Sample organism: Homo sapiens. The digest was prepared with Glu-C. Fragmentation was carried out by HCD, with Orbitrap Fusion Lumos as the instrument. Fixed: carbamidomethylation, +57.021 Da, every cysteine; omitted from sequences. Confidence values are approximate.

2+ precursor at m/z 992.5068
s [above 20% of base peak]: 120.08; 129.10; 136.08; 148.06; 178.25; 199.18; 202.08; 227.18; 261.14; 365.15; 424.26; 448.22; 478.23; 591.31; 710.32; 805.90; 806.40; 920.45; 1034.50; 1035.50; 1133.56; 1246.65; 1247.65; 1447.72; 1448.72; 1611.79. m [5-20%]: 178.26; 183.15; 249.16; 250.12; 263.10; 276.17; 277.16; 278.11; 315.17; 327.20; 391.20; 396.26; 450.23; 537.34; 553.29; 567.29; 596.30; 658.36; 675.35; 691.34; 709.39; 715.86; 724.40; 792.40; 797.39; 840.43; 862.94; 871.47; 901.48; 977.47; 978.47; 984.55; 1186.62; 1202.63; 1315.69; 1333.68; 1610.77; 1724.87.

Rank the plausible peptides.
FDFKGDPLGGVISNYLLE 0.99

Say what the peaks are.
ion	m/z
y(1)	148.06
y(2)	261.14
b(2)	263.10
b(6)	710.32
b(8)	920.45
b(9)	977.47
b(10)	1034.50
b(11)	1133.56
b(11)^2+	567.29
b(12)	1246.65
b(13)	1333.68
b(14)	1447.72
b(15)	1610.77
b(15)^2+	805.90
b(14)-17^2+	715.86
internal ISN	315.17
internal LGGV	327.20
internal SNY	365.15
internal DFK	391.20
internal PLGGV	424.26
internal DFKG	448.22
internal ISNY	478.23
internal PLGGVI	537.34
immonium F	120.08
immonium Y	136.08
b(15)^2+ 13C	806.40
b(9) 13C	978.47
b(10) 13C	1035.50
b(12) 13C	1247.65
b(14) 13C	1448.72

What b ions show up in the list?
b2, b6, b8, b9, b10, b11, b12, b13, b14 and b15.